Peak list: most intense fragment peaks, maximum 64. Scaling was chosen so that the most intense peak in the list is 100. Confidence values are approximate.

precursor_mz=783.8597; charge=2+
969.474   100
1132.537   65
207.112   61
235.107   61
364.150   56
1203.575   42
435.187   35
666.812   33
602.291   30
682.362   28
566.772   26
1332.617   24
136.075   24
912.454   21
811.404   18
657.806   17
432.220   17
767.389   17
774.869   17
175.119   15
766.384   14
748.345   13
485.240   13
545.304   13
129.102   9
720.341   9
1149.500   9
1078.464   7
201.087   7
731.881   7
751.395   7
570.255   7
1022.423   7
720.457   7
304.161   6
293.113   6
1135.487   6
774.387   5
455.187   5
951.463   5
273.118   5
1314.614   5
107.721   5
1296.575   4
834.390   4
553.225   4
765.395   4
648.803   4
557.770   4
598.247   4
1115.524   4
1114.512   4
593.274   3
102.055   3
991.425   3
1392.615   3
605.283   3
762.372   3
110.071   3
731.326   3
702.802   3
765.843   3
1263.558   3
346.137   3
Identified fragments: 102.06 is E immonium, 110.07 is H immonium, 136.08 is Y immonium, 175.12 is y1, 201.09 is internal-EA, 207.11 is a2, 235.11 is b2, 293.11 is internal-YE, 304.16 is y2, 346.14 is b3-H2O, 364.15 is b3, 432.22 is y3, 435.19 is b4, 485.24 is y8²⁺, 545.30 is y4, 557.77 is y9-H2O²⁺, 566.77 is y9²⁺, 570.26 is a5, 598.25 is b5, 602.29 is y10²⁺, 657.81 is y11-H2O²⁺, 666.81 is y11²⁺, 682.36 is y5, 748.35 is y12²⁺, 811.40 is y6, 912.45 is y7, 951.46 is y8-H2O, 969.47 is y8, 1022.42 is b9, 1132.54 is y9, 1203.58 is y10, 1263.56 is b11, 1314.61 is y11-H2O, 1332.62 is y11, 1392.62 is b12
Peptide: AYEAYGTEHIQER
Probability correct: 0.99
Also possible: none in contention
Mods: none | Calculated mass: 1565.7110 Da | Error: -3.9 ppm | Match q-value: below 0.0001 | Protein's organism: Bacteroides intestinalis | Neutral mass: 1565.705 Da

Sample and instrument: Proteins were subjected to digestion with trypsin. The spectra come from Orbitrap Exploris 480, and fragmentation was by HCD.